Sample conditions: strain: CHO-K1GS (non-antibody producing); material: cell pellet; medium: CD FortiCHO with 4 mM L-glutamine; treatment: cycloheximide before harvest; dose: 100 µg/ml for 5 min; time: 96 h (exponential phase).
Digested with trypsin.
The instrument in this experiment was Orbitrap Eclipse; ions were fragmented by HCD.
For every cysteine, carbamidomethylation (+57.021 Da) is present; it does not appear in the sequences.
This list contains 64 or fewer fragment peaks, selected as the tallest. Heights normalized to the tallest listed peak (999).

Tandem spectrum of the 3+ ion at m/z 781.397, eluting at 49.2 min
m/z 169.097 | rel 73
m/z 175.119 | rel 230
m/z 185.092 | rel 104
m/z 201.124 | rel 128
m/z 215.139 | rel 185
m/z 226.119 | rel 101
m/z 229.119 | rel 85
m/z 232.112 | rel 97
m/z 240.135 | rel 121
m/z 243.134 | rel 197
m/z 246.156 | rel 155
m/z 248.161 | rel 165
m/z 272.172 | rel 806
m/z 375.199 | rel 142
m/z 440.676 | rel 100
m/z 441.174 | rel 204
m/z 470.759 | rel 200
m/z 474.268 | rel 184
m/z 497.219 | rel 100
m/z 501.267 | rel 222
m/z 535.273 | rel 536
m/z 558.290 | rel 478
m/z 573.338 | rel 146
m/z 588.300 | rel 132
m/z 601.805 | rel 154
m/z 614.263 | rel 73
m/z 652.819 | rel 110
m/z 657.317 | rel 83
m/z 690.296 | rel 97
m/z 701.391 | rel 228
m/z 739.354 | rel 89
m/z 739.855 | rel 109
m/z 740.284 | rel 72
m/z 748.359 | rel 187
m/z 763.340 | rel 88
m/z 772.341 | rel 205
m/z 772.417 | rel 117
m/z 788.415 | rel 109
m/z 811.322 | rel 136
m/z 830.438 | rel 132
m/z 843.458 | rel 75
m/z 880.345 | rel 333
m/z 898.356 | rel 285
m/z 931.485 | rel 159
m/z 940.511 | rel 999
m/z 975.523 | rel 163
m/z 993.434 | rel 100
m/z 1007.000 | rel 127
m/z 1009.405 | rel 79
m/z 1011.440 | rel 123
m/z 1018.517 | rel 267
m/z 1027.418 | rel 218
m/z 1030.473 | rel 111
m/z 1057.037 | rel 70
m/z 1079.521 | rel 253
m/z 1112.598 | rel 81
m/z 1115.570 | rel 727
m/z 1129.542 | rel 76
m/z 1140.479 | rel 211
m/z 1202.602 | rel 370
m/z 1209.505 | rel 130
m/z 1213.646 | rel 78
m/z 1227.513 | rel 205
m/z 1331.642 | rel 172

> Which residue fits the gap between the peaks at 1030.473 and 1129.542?
The residue matching the gap of 99.069 is valine (V), residue mass 99.068.

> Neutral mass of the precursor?
Applying (m/z − 1.00728) × 3 yields 2341.169 Da.

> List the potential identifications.
TDKTDEPVSGVTTAPAALSPQEK (near certain)

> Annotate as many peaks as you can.
240.135 int APA | 470.759 y9²⁺ | 501.267 y4 | 588.300 y5 | 657.317 b13-H2O²⁺ | 690.296 b6 | 701.391 y6 | 772.417 y7 | 843.458 y8 | 940.511 y9 | 1030.473 b10 | 1112.598 y11 | 1129.542 b11 | 1213.646 y12 | 1331.642 b13